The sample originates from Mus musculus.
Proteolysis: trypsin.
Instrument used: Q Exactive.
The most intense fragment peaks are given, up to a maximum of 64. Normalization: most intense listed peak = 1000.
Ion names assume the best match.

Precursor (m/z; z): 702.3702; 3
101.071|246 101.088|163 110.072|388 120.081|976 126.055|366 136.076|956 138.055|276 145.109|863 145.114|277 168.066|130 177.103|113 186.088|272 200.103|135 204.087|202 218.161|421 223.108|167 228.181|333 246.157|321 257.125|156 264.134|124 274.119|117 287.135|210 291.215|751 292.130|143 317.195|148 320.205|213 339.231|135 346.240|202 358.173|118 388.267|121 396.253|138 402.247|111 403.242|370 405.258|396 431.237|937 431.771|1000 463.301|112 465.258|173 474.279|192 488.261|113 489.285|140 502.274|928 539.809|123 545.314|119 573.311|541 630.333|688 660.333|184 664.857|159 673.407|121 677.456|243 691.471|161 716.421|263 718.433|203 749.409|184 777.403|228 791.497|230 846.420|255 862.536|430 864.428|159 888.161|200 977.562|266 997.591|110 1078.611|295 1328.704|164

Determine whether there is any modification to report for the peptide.
Yes. Modification entry: an iTRAQ 4-plex tag on the N-terminus, an iTRAQ 4-plex tag on K14 and an iTRAQ 4-plex tag on K16.

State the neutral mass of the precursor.
Multiplying (m/z − 1.00728) by 3 gives a neutral mass of 2104.089 Da.

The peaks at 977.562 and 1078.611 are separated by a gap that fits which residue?
The spacing of 101.049 matches threonine (T), whose residue mass is 101.048.

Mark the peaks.
y1 +K(+144.10) 291.215; y2 +N 405.258; y3 +K(+144.10) 677.456; y3^2 339.231; y4 +N 791.497; y4^2 396.253; y5 +A 862.536; y5^2 431.771; y6 +D 977.562; y6^2 489.285; y7 +T 1078.611; y7^2 539.809; y9 +SY 1328.704; y9^2 664.857; b1 +(+144.10)-T 246.157; b3 +GQ 431.237; b4 +A 502.274; b5 +A 573.311; b6 +G 630.333; b7 +F 777.403; b8 +S 864.428; b8-H2O 846.420; a1 218.161; a3 403.242; a4 474.279; a5 545.314; a7 749.409; internal GQ 186.088; internal QA 200.103; internal GQA 257.125; internal GFS-H2O 274.119; internal GFS 292.130; immonium Q 101.071; immonium F 120.081; immonium Y 136.076; whole tag 145.109

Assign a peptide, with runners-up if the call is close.
(+144.10)-TGQAAGFSYTDANK(+144.10)NK(+144.10)
Certainty: firm, 99%
Runners-up: none

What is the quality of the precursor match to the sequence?
We calculate m/z 702.3711, so the error is -1.3 ppm.

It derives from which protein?
Cytochrome c, somatic (Cycs, P62897), residues 41 to 56.